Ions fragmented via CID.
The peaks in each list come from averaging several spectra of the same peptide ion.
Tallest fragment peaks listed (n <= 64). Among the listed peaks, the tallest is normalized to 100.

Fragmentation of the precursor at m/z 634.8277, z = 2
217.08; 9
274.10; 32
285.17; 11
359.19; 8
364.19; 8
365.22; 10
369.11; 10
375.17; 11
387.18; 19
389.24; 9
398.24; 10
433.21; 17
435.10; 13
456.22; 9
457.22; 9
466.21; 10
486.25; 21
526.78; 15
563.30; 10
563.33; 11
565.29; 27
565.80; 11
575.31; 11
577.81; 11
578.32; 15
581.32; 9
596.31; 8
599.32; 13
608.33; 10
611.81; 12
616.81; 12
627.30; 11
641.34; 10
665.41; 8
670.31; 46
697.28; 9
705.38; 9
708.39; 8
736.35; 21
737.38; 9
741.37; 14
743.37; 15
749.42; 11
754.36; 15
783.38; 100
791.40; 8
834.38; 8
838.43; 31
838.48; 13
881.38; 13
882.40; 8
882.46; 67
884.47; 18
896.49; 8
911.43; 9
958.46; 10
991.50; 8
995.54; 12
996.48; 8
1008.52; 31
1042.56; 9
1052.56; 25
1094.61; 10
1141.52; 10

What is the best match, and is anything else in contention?
TDGLVLDVGDHK
Probability correct: 99%

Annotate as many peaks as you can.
[(217.08, "b2"), (274.10, "b3"), (359.19, "a4"), (387.18, "b4"), (433.21, "y8-NH3^2"), (456.22, "y4"), (486.25, "b5"), (526.78, "y10^2"), (581.32, "b6-H2O"), (599.32, "b6"), (670.31, "y6"), (783.38, "y7"), (882.46, "y8"), (995.54, "y9"), (1052.56, "y10")]

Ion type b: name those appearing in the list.
b2, b3, b4, b5 and b6.

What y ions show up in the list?
y4, y6, y7, y8, y9 and y10.